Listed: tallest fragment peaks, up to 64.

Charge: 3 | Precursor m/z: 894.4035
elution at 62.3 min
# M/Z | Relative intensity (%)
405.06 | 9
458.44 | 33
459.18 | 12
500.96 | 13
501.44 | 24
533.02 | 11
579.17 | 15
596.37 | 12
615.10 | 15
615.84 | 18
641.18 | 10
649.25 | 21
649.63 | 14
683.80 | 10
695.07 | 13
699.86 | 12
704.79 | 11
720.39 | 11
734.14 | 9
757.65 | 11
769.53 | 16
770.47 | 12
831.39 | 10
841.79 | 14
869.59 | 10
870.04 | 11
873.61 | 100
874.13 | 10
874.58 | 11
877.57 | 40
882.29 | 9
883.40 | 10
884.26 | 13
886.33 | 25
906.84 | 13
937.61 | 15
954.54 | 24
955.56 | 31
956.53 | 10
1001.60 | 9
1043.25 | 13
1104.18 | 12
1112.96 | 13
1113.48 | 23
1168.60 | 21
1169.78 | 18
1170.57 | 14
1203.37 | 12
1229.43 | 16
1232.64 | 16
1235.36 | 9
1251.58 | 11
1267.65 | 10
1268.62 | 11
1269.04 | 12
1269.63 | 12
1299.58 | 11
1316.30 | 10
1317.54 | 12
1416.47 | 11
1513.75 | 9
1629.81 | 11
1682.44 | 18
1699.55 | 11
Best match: [Gln->pyro-Glu]-QGSSETDHM[Oxidation]ANASVVDVANSSHPTLK
How sure: 90%
Molecular formula: C109H173N33O44S
Error: -5.5 ppm
Bond coverage: 9 of 25
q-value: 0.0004
Source protein: DNA/RNA-binding protein Alba-like domain-containing protein (AB1Y20_000557, A0AB34KAF1)
Residues: 57-82
Taxon: Prymnesium parvum
Neutral mass: 2680.189 Da
Residues the ladder does not order: Q1-A10, N11-A12, D16-V17, S20-H22, P23-K26
Marked peaks:
| m/z | ion |
|---|---|
| 458.44 | y4+ |
| 615.10 | b12++ |
| 683.80 | y13++ |
| 757.65 | b15++ |
| 769.53 | y7+ |
| 883.40 | y8+ |
| 937.61 | y9-NH3+ |
| 954.54 | y9+ |
| 955.56 | b9-NH3+ |
| 956.53 | b9-NH3+ isotope |
| 1043.25 | b10+ |
| 1112.96 | b22++ |
| 1168.60 | y11+ |
| 1169.78 | y11+ isotope |
| 1267.65 | y12+ |
| 1513.75 | b15+ |

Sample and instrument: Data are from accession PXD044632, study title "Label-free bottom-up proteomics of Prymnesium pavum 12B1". Sample organism: Prymnesium parvum. Recorded for this sample: strain: 12B1; material: lyophilized cell pellet; extract: tryptic peptides (urea/SDS lysate). Protease for the digest: trypsin. For these measurements the instrument was Orbitrap Fusion and fragmentation was done by CID. Fragment m/z values are accurate only to about 0.5.